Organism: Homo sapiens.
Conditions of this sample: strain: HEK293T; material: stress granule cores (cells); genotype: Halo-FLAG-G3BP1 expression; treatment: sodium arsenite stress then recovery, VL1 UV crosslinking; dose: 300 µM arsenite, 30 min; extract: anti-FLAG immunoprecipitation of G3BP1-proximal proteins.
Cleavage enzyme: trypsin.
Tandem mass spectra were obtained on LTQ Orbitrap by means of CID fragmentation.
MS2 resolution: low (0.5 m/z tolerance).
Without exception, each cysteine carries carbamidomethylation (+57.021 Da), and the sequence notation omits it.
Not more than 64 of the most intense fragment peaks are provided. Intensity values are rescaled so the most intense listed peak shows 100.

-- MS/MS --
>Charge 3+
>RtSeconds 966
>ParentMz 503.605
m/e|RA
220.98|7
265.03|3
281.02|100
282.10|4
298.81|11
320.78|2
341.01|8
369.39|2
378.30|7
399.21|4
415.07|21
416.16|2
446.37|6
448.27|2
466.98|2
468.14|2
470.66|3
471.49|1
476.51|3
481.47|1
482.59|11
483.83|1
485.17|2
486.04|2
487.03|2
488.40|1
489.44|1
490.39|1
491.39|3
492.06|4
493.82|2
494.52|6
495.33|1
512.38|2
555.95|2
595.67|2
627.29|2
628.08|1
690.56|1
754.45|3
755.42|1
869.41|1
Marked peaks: 399.21 is y3 +HSR | 627.29 is y10++ | 754.45 is b6
Putative IDs:
#1 LK(me)HM(ox)VDDKIHSR, probability 35%
#2 anything else, probability 65%
Observed mass: 1507.793 Da